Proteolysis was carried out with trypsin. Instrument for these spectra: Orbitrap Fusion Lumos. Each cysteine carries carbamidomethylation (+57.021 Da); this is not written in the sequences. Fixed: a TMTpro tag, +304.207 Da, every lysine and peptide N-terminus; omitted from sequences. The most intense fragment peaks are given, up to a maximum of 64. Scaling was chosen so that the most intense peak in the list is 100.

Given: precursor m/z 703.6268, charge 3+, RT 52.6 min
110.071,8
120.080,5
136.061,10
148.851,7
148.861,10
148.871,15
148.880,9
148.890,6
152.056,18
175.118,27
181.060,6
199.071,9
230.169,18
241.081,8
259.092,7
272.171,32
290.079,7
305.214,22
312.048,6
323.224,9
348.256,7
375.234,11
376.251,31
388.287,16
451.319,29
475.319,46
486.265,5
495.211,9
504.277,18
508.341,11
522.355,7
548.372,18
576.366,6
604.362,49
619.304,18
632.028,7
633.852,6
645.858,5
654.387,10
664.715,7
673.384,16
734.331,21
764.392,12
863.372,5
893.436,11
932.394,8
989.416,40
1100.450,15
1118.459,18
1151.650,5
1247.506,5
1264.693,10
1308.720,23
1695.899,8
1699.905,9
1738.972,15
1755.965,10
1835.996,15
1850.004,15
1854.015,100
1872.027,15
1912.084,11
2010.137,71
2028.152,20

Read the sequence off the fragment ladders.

Precursor record: m/z 703.6268 | charge 3+ | neutral mass 2107.859 Da.

y ions: C-terminus first, starting mass water plus a proton (19.018):
y1 175.118: +156.100 = R
y3 375.234: +200.116 = a mass that would fit L/I + S, or T + V
y4 504.277: +129.043 = E
y5 619.304: +115.027 = D
y6 734.331: +115.027 = D
y7 863.372: +129.041 = E
From the last y ion up to MH+: 1245.49 = a gap of unknown composition

With a proton (1.007) as the starting point, the b ladder from the N-terminus reads:
b1 376.251: +375.244 = A with the terminal +304.21
b2 475.319: +99.068 = V
b3 604.362: +129.043 = E
b4 764.392: +160.030 = C(+57.02)
b5 893.436: +129.044 = E

Across the two ladders, b 893.436 to the complement of y 863.372: 353.07 = a gap of unknown composition

That gives AVECE[353.07 Da]EDDE[200.116 Da]R; these steps do not settle the rest.

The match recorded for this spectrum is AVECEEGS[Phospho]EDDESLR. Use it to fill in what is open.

The gap of 353.07 is EGS[Phospho], calculated 353.062.
The gap of 200.116 is SL, calculated 200.116.
The whole peptide comes to 2107.858 Da, against 2107.859 measured.

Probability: 99%
Interpreted peaks: 175.118 (y1 +R), 375.234 (y3 +SL), 504.277 (y4 +E), 619.304 (y5 +D), 734.331 (y6 +D), 863.372 (y7 +E), 376.251 (b1 +A), 475.319 (b2 +V), 604.362 (b3 +E), 764.392 (b4 +C), 893.436 (b5 +E), 486.265 (y4-H2O), 932.394 (y8-H3PO4), 989.416 (y9-H3PO4), 495.211 (y9-H3PO4(2+)), 1118.459 (y10-H3PO4), 1247.506 (y11-H3PO4), 348.256 (a1), 576.366 (a3), 305.214 (cleaved tag)